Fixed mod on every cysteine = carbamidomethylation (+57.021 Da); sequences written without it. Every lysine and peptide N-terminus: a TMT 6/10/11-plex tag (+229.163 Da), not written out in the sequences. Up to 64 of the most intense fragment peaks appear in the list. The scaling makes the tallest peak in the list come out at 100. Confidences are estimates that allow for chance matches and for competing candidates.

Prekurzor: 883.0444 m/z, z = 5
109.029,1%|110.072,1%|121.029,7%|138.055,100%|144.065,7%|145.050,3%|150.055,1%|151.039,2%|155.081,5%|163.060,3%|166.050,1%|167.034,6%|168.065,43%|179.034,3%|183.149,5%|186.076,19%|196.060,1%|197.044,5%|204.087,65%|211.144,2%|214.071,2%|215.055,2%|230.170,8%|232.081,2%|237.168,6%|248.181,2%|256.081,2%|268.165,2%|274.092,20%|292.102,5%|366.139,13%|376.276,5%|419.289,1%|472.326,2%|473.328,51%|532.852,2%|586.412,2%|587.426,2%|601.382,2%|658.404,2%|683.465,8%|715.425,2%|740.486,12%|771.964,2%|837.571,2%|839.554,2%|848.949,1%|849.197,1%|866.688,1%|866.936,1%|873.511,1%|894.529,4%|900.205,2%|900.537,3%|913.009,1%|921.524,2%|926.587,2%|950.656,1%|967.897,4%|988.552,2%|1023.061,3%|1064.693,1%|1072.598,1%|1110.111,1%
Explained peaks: 110.072 is Imm-H, 138.055 is HexNAc fragment, 144.065 is HexNAc fragment, 155.081 is int. GP, 168.065 is HexNAc-2H2O, 183.149 is int. PL-CO, 186.076 is HexNAc-H2O, 204.087 is HexNAc, 211.144 is int. PL, 230.170 is intact tag, 237.168 is y2++, 268.165 is int. GPL, 274.092 is NeuAc-H2O, 292.102 is NeuAc, 366.139 is HexHexNAc, 376.276 is y1, 419.289 is b3++, 473.328 is y2, 532.852 is b5++, 586.412 is y3, 587.426 is b1, 601.382 is b6++, 658.404 is b7++, 683.465 is y4, 715.425 is b8++, 740.486 is y5, 771.964 is b9++, 837.571 is b3, 839.554 is y6, 900.205 is Y0+++, 900.537 is Y0+++ M+1, 921.524 is b12-H2O++, 926.587 is y7, 950.656 is b4, 967.897 is Y1+++, 1064.693 is b5
Leading candidate: KLHINHNN(HexNAc3Hex5NeuAc1)LTESVGPLPK at M+2
Probability correct: 90%
Chemical formula: C178[13C]12H313N34[15N]3O80
Matched intensity: 87%
Cleavages seen: 15 of 17
Protein: Lumican (LUM, P51884)
Location: 120-137
Taxon: Homo sapiens
Measured neutral mass: 4410.186 Da (M+2 peak)
Residues the ladder does not order: L2-H3, T10-E11

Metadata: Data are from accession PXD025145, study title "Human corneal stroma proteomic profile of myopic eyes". The sample was prepared from Homo sapiens. Conditions of this sample: run type: fraction series; material: corneal stroma tissue (surgical lenticule); clinical group: myopia; tmt channels: low myopia (3 pools) and high myopia (3 pools); fraction: fraction 14. Proteins were cut into peptides with trypsin. These are HCD spectra acquired on Q Exactive.